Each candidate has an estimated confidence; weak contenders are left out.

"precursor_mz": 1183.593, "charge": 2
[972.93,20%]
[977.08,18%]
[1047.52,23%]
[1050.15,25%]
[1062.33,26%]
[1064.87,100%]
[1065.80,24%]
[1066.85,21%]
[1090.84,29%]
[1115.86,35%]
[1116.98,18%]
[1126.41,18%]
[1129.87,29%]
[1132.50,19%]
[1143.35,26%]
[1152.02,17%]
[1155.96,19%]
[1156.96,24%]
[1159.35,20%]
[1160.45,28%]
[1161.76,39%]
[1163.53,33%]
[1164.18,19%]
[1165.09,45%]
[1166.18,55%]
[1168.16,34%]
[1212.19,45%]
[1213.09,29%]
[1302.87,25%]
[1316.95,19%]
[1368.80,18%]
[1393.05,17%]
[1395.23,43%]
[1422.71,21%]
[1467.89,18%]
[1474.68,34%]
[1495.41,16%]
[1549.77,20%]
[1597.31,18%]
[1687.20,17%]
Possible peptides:
  LM[Oxidation]NEVENEDLVFTLETIVNK | 0.60
Neutral mass: 2365.171 Da
Peak labels:
[972.93,20%] = ?
[977.08,18%] = ?
[1047.52,23%] = ?
[1050.15,25%] = ?
[1062.33,26%] = ?
[1064.87,100%] = y9
[1065.80,24%] = y9 isotope
[1066.85,21%] = ?
[1090.84,29%] = b9
[1115.86,35%] = ?
[1116.98,18%] = ?
[1126.41,18%] = ?
[1129.87,29%] = ?
[1132.50,19%] = ?
[1143.35,26%] = ?
[1152.02,17%] = ?
[1155.96,19%] = ?
[1156.96,24%] = ?
[1159.35,20%] = ?
[1160.45,28%] = ?
[1161.76,39%] = ?
[1163.53,33%] = ?
[1164.18,19%] = ?
[1165.09,45%] = ?
[1166.18,55%] = ?
[1168.16,34%] = ?
[1212.19,45%] = ?
[1213.09,29%] = ?
[1302.87,25%] = b11
[1316.95,19%] = ?
[1368.80,18%] = ?
[1393.05,17%] = ?
[1395.23,43%] = ?
[1422.71,21%] = ?
[1467.89,18%] = ?
[1474.68,34%] = ?
[1495.41,16%] = ?
[1549.77,20%] = ?
[1597.31,18%] = ?
[1687.20,17%] = ?

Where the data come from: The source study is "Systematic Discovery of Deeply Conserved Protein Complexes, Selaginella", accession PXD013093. The sample was sourced from Selaginella moellendorffii. Experimental condition: run type: fraction series; material: green tissue; extract: native protein extract, size exclusion chromatography; fraction: SEC fraction 12. The peptides result from digestion with trypsin. Instrument | Orbitrap Fusion Lumos. Fragment m/z values are accurate only to about 0.5.